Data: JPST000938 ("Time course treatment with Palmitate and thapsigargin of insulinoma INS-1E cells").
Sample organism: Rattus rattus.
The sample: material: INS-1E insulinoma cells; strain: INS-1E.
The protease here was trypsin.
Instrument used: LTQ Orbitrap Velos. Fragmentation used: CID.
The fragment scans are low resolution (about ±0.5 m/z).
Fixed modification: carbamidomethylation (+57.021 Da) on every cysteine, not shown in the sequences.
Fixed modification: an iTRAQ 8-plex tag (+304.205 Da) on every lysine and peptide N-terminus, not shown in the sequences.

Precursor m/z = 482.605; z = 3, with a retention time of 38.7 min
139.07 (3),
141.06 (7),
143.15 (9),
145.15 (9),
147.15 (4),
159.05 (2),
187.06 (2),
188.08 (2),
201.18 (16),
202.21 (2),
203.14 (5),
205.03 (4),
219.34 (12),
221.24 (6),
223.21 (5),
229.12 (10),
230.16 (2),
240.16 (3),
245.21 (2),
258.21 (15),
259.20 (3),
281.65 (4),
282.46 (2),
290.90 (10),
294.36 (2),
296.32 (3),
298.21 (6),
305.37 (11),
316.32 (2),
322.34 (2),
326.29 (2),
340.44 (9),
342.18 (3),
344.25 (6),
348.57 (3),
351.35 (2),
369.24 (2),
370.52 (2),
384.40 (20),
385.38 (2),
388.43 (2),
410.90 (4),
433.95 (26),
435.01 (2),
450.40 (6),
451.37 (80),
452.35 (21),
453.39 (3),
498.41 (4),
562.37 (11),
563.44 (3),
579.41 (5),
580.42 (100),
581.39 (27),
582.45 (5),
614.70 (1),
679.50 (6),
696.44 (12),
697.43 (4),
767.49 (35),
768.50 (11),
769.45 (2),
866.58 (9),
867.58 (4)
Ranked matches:
#1 FEDAVEK (confidence 99%)
Molecular formula: C51[13C]14H104N14[15N]2O20 | Calculated mass: 1444.8023 Da | Cleavages seen: 4 of 6 | Protein: Coatomer subunit alpha (Copa, G3V6T1) | Position in protein: 1025-1031
Assignments:
139.07 (3) "?",
141.06 (7) "?",
143.15 (9) "?",
145.15 (9) "?",
147.15 (4) "?",
159.05 (2) "?",
187.06 (2) "?",
188.08 (2) "?",
201.18 (16) "?",
202.21 (2) "?",
203.14 (5) "?",
205.03 (4) "?",
219.34 (12) "?",
221.24 (6) "?",
223.21 (5) "?",
229.12 (10) "?",
230.16 (2) "?",
240.16 (3) "?",
245.21 (2) "?",
258.21 (15) "?",
259.20 (3) "?",
281.65 (4) "?",
282.46 (2) "?",
290.90 (10) "y2^2",
294.36 (2) "?",
296.32 (3) "?",
298.21 (6) "?",
305.37 (11) "?",
316.32 (2) "?",
322.34 (2) "?",
326.29 (2) "?",
340.44 (9) "y3^2",
342.18 (3) "?",
344.25 (6) "?",
348.57 (3) "?",
351.35 (2) "?",
369.24 (2) "?",
370.52 (2) "?",
384.40 (20) "b4^2",
385.38 (2) "?",
388.43 (2) "?",
410.90 (4) "?",
433.95 (26) "b5^2",
435.01 (2) "?",
450.40 (6) "?",
451.37 (80) "y1",
452.35 (21) "?",
453.39 (3) "?",
498.41 (4) "?",
562.37 (11) "y2-H2O",
563.44 (3) "?",
579.41 (5) "?",
580.42 (100) "y2",
581.39 (27) "?",
582.45 (5) "?",
614.70 (1) "?",
679.50 (6) "y3",
696.44 (12) "b3",
697.43 (4) "b3 isotope",
767.49 (35) "b4",
768.50 (11) "b4 isotope",
769.45 (2) "?",
866.58 (9) "b5",
867.58 (4) "b5 isotope"